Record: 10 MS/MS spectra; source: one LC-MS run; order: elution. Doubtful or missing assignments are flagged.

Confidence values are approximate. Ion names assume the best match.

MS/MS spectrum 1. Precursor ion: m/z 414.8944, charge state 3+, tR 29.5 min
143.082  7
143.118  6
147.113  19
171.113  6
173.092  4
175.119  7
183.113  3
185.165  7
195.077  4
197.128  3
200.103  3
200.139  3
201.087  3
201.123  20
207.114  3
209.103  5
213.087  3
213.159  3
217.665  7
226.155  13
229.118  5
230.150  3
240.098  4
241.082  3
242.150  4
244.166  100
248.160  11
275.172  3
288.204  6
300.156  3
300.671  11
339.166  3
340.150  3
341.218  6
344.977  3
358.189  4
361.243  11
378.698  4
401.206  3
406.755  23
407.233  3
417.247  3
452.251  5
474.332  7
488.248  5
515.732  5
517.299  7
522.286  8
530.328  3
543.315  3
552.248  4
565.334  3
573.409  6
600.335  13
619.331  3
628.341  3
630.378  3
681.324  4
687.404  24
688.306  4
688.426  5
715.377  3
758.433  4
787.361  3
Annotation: no assignments
Best match: no reliable match
Precursor neutral mass: 1241.661 Da

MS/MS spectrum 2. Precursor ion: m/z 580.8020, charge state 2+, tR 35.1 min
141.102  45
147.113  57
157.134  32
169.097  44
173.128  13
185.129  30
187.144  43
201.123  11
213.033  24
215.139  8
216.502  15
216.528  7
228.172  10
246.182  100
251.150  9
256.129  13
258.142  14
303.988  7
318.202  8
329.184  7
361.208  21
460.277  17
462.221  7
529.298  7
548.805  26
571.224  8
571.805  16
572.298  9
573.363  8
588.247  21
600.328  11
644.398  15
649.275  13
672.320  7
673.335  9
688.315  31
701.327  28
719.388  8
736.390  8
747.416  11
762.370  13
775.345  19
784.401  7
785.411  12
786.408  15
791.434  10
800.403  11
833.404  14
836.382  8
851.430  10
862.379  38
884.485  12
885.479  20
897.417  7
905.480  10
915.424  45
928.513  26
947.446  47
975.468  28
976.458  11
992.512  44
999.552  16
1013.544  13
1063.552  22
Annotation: no assignments
Best match: unknown
Precursor neutral mass: 1159.589 Da

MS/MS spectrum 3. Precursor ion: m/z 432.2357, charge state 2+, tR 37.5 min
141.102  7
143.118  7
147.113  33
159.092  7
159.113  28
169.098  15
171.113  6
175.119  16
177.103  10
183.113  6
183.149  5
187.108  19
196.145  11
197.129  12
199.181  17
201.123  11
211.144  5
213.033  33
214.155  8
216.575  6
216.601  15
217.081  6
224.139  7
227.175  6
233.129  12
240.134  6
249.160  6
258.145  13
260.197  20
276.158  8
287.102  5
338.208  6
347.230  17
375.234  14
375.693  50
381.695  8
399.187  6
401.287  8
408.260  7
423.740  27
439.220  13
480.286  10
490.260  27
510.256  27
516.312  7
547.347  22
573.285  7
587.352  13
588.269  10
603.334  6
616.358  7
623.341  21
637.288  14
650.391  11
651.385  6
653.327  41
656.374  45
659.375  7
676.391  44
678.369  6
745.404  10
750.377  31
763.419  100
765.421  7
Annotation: no assignments
Best match: unidentified
Precursor neutral mass: 862.457 Da

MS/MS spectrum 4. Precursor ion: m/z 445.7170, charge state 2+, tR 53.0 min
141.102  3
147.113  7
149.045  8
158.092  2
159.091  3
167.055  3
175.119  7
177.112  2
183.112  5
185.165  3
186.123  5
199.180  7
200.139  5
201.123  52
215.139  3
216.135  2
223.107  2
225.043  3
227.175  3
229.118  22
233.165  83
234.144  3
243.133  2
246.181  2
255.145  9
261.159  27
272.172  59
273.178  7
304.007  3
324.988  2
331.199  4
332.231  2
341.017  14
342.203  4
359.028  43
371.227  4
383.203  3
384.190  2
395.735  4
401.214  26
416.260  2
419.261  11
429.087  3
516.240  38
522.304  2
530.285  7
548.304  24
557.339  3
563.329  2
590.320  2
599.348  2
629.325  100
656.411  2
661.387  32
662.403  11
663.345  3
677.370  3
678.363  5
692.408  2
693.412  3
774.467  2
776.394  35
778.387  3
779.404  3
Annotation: no assignments
Best match: no confident match
Precursor neutral mass: 889.419 Da

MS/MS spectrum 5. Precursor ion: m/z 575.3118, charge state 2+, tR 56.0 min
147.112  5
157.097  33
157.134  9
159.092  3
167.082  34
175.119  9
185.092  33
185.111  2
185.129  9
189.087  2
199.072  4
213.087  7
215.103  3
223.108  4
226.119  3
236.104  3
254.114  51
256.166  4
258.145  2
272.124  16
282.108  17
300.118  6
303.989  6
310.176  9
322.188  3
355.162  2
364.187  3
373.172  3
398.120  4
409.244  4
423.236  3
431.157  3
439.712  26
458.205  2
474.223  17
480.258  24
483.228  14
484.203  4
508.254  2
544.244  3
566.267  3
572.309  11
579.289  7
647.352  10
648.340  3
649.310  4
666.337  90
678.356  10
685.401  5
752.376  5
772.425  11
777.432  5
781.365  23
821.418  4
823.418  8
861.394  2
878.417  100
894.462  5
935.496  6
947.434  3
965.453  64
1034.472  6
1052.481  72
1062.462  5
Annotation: no assignments
Best match: unassigned
Precursor neutral mass: 1148.609 Da
A peptide near this m/z would explain some peaks: VDSAVVAEFGR, 2+, precursor 575.30. Ions: y1 = 175.119 | b2 = 215.103 | b4 = 373.172 | y4 = 508.254 | y5 = 579.289 | y6 = 678.356 | y9 = 935.496

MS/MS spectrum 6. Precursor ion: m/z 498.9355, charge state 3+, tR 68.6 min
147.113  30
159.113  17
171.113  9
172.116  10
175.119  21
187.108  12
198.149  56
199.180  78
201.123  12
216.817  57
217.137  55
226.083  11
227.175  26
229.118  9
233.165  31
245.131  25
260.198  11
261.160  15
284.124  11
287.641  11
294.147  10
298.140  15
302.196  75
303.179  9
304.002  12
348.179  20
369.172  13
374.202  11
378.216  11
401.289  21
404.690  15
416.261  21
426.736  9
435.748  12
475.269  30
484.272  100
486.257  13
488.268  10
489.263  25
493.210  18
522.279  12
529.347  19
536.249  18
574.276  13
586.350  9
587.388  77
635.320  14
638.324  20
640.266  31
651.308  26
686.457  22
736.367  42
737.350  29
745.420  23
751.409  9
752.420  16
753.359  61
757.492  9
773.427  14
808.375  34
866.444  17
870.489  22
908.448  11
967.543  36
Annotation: b6 = 651.308 | y6 = 745.420 | y1 = 175.119 | y3 = 416.261 | y4 = 529.347 | y2 = 303.179
Best match: EGHVEVVSELLQR - medium
Precursor neutral mass: 1493.785 Da

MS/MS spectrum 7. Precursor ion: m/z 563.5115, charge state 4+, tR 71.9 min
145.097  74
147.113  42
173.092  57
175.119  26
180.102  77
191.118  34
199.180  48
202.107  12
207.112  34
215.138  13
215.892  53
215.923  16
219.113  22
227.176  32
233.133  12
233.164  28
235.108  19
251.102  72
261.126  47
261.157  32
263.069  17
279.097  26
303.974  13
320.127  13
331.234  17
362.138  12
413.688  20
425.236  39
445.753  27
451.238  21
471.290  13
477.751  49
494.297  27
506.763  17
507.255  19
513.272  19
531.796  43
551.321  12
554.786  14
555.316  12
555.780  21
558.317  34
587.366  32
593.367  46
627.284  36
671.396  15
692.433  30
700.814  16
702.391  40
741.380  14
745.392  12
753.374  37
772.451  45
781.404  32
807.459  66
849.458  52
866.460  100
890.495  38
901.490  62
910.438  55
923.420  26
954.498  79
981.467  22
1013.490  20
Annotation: no assignments
Best match: unknown
Precursor neutral mass: 2250.017 Da

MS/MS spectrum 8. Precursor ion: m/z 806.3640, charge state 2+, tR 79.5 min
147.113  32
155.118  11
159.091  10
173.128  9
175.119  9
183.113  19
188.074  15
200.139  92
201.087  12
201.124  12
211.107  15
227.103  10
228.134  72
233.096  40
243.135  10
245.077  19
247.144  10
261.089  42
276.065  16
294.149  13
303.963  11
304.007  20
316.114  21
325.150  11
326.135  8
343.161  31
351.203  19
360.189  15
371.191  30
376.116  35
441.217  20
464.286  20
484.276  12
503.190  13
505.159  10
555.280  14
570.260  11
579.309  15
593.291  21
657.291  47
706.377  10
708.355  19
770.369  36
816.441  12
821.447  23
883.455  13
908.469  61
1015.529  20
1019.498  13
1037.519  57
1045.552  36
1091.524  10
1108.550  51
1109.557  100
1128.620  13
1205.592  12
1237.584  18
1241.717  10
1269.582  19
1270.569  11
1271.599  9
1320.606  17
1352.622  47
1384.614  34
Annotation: no assignments
Best match: not identified
Precursor neutral mass: 1610.713 Da
A peptide near this m/z would explain some peaks: NLDC(+57.02)PELISEFM(+15.99)K, 2+, precursor 806.37. Ions: y1 = 147.113 | b2 = 228.134 | y2 = 294.149 | b3 = 343.161 | y3 = 441.217 | b4 = 503.190 | y4 = 570.260 | y5 = 657.291 | y7 = 883.455 | y9 = 1109.557 | y10 = 1269.582 | y11 = 1384.614

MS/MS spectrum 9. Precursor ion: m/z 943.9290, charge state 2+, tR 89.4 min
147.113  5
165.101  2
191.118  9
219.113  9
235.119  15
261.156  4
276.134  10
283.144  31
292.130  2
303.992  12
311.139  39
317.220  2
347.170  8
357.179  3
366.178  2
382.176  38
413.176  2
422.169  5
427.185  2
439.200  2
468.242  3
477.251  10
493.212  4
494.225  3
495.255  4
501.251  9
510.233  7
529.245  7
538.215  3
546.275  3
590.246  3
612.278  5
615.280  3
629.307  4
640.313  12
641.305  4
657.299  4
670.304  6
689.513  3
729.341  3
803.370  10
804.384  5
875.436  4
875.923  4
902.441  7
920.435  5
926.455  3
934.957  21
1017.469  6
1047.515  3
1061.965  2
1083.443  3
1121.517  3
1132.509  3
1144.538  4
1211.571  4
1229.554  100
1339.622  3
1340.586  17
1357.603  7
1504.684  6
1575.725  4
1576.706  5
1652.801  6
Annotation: no assignments
Best match: unassigned
Precursor neutral mass: 1885.843 Da

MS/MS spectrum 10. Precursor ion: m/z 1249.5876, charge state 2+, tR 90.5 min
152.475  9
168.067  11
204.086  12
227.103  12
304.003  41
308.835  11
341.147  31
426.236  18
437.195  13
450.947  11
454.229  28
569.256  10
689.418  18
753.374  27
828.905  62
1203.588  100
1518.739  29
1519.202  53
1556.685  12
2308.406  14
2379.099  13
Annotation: no assignments
Best match: not identified
Precursor neutral mass: 2497.161 Da

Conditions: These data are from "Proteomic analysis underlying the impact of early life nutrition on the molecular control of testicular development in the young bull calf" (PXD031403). This one is from Bos taurus. Recorded for this sample: material: testes parenchyma. Digested with trypsin. Setup: Q Exactive, HCD.